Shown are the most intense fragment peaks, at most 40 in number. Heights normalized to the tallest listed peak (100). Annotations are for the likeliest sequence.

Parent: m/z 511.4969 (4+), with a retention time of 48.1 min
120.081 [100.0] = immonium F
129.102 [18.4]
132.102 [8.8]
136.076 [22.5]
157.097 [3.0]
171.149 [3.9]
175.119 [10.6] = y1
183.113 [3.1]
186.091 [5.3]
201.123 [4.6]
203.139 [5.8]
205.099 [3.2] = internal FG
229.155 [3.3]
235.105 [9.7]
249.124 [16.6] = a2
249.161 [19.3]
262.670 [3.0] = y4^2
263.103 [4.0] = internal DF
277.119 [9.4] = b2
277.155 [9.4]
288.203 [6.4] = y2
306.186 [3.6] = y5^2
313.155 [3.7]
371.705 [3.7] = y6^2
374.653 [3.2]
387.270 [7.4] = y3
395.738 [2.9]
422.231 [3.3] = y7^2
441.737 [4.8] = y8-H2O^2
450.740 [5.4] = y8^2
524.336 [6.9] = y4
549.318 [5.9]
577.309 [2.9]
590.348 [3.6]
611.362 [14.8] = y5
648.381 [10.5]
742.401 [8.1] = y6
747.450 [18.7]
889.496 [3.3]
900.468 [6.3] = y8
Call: FEVKDDFDFGTMSHVIR (prob. 99%)
PTMs: none | Theoretical neutral mass: 2041.9568 Da | Precursor error: +0.8 ppm | Explained intensity: 56% | Bonds covered: 9 of 16 | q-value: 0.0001 | From protein: NAD(P) transhydrogenase, mitochondrial (Nnt, Q61941) | Species: Mus musculus | Termini: one end was not made by the enzyme | Order not fixed by the main ion series: F1-E2, V3-F9

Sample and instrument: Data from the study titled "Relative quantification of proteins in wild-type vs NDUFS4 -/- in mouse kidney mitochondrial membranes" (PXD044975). Organism(s): Mus musculus. The study examines how loss of complex I subunit NDUFS4, in a mouse model of Leigh syndrome, affects complex I structure, assembly and function. This dataset gives label-free relative quantification of proteins in kidney mitochondrial membranes from wild-type and ndufs4 knockout littermates, with repeated injections of one sample per genotype. The sample: material: kidney mitochondrial membranes; genotype: Ndufs4 knockout (-/-); health: Leigh syndrome model; time: age 4-5 weeks. Proteolysis: trypsin. MS instrument: Q Exactive HF | fragmentation: HCD.